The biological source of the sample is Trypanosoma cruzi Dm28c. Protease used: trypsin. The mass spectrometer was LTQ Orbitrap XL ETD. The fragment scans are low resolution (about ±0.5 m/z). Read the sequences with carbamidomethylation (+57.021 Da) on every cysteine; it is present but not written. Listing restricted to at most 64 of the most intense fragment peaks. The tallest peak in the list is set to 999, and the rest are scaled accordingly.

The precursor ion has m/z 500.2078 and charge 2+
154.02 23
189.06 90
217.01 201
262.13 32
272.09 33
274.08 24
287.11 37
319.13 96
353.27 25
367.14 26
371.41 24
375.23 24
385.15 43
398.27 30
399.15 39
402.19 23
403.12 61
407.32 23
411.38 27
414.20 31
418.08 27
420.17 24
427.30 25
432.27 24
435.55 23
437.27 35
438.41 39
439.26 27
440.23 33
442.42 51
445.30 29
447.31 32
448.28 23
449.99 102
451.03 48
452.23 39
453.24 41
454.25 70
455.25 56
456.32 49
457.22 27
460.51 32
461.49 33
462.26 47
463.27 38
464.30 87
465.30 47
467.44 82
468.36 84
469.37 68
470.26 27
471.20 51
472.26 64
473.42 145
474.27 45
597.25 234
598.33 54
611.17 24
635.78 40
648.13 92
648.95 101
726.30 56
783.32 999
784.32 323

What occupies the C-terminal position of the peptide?
K, that is, lysine.

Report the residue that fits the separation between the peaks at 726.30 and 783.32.
It works out to 57.02, which fits glycine (G) (residue mass 57.02).

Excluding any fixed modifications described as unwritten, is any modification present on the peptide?
No, there is none to report.

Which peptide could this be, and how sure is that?
SEGEFMGDK
How sure: 99%
Next best: none

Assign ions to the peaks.
783.32 is y7+, 784.32 is y7+ iso1, 597.25 is y5+, 217.01 is b2+, 449.99 is y4+, 319.13 is y3+, 189.06 is a2+, 403.12 is b4+, 726.30 is y6+, 598.33 is y5+ iso1, 385.15 is b4-H2O+, 262.13 is y2+, 274.08 is b3+